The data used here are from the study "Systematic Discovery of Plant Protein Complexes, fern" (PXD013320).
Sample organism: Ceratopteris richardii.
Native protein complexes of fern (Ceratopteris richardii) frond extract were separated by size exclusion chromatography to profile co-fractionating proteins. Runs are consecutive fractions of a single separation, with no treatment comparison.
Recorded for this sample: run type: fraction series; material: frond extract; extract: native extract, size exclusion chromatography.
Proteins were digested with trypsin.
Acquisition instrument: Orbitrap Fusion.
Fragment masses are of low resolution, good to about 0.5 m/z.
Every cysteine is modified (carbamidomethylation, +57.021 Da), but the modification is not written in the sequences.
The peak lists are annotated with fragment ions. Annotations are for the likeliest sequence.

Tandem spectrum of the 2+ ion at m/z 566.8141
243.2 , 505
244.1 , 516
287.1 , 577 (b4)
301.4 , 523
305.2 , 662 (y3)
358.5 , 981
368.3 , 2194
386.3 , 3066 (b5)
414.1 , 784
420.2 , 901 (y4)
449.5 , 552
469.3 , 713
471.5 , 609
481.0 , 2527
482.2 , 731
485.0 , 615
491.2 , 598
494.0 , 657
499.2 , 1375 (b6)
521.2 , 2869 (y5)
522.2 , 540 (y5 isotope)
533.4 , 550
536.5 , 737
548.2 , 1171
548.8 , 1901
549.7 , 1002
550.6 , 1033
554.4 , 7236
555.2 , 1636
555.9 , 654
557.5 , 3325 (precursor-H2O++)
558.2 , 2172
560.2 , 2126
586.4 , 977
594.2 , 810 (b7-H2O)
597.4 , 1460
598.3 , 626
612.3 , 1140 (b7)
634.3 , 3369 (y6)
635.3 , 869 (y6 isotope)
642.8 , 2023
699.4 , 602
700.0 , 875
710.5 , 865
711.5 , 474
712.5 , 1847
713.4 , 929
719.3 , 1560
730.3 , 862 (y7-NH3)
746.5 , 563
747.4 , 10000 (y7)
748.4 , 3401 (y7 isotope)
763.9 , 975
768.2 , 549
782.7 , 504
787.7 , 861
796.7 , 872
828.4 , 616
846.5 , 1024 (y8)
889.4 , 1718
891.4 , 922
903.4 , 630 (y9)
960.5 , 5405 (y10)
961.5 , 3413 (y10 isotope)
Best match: TAGGVLLTDSAK
Assignment confidence: 99%
Alternatives: none in contention
Modifications: none; Formula: C48H85N13O18; Theoretical neutral mass: 1131.6136 Da; Precursor error: +0.1 ppm; Intensity explained: 46%